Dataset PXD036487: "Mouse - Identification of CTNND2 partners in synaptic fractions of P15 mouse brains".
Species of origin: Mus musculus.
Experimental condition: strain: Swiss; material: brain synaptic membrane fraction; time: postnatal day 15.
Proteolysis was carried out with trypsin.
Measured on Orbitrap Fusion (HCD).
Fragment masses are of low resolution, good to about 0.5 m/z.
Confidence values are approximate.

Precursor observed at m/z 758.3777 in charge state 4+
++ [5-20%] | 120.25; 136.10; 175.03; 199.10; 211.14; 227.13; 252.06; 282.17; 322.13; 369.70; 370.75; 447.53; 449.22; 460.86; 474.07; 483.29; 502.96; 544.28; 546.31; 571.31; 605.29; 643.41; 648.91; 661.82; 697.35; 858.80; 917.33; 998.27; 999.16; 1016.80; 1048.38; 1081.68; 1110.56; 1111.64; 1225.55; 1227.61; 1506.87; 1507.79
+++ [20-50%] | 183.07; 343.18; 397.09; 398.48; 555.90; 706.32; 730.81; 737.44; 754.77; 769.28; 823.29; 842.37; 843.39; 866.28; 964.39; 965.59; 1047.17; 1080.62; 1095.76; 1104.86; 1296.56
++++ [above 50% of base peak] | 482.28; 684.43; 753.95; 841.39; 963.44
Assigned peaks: 175.03: y1; 343.18: y3; 737.44: y7; 866.28: y8; 963.44: y9; 482.28: y9(2+); 1110.56: y10; 555.90: y10(2+); 1225.55: y11; 1296.56: y12; 648.91: y12(2+); 502.96: y14(3+); 1047.17: y20(2+); 1095.76: y21(2+); 730.81: y21(3+); 449.22: b3; 546.31: b4; 643.41: b5; 322.13: b5(2+); 841.39: b7; 706.32: b13(2+); 1227.61: a11; 823.29: b7-18 or y24-18(3+); 136.10: Y immonium; 842.37: b7+i; 964.39: y9+i
Best match: YREPPPTPPGYVGIPIADFPEGPCHPAR [0.99]
Mass error: -1.4 ppm; Share of listed intensity explained: 51%; Protein match: Rap guanine nucleotide exchange factor 2 (Rapgef2, Q8CHG7); Position in protein: 1395-1422; Order not fixed by the main ion series: Y1-E3, P6-T7, P9-G13, P15-I16, G22-H25, P26-A27